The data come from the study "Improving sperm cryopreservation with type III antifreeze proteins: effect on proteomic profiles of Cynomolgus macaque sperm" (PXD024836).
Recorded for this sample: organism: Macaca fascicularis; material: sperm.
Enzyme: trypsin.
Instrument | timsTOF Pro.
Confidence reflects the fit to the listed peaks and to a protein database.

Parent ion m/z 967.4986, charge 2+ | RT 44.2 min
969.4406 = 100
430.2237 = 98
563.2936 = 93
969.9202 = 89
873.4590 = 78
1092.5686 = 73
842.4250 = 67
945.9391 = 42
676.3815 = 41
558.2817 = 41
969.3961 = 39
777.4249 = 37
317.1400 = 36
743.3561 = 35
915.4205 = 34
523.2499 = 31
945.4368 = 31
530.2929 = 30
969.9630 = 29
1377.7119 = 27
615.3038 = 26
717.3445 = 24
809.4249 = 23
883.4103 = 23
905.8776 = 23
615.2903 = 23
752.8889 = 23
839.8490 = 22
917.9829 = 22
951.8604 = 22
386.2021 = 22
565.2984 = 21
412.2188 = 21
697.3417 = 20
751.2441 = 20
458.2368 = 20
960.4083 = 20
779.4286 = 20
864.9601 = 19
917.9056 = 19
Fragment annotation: 563.2936 -> y5, 676.3815 -> y6 +L, 777.4249 -> y7 +T, 1092.5686 -> y10 +SEV, 752.8889 -> y14++, 809.4249 -> y15++ +I, 873.4590 -> y16++ +Q, 317.1400 -> b3 +TSQ, 430.2237 -> b4 +I, 558.2817 -> b5 +Q, 615.3038 -> b6 +G, 743.3561 -> b7 +Q, 842.4250 -> b8 +V, 864.9601 -> y16-NH3++, 412.2188 -> b4-H2O
Interpretation: TSQIQGQVSEVTLTLDSK (0.99)
Modifications: none
Elemental formula: C81H140N22O32
Mass error: -9.2 ppm
Measured neutral mass: 1932.983 Da
Residues whose order the peaks leave open: T1-S2, S9-V11, T14-K18